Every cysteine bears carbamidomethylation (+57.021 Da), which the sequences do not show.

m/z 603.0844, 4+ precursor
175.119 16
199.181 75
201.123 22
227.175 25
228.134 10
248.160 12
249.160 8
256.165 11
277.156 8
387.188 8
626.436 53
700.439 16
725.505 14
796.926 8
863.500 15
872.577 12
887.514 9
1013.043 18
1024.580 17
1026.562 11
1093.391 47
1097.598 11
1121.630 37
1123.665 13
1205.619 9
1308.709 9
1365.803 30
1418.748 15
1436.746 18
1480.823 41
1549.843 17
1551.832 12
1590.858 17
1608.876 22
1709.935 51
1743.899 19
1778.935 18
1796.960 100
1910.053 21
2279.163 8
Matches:
1. LISADLSTQDLENHFVPLLKR - 99%
Modified residues: none; Mass error: +0.9 ppm; Intensity explained: 59%; Cleavages seen: 13 of 20; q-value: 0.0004; Observed mass: 2408.308 Da; Order not fixed by the main ion series: S3-A4, L11-E12, N13-H14, P17-K20
Peaks accounted for:
175.119 16 y1
199.181 75 a2
201.123 22 internal IS
227.175 25 b2
228.134 10 ?
248.160 12 ?
249.160 8 ?
256.165 11 ?
277.156 8 ?
387.188 8 internal ISAD
626.436 53 y5
700.439 16 ?
725.505 14 y6
796.926 8 ?
863.500 15 ?
872.577 12 y7
887.514 9 ?
1013.043 18 y17++
1024.580 17 ?
1026.562 11 ?
1093.391 47 ?
1097.598 11 ?
1121.630 37 ?
1123.665 13 y9
1205.619 9 ?
1308.709 9 ?
1365.803 30 y11
1418.748 15 ?
1436.746 18 ?
1480.823 41 y12
1549.843 17 ?
1551.832 12 ?
1590.858 17 ?
1608.876 22 y13
1709.935 51 y14
1743.899 19 ?
1778.935 18 ?
1796.960 100 y15
1910.053 21 y16
2279.163 8 ?

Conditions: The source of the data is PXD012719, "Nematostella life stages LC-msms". organism=Nematostella vectensis. The proteins underwent trypsin digestion. For these measurements the instrument was Q Exactive. The software merged each recognised isotope cluster into one peak at charge 1.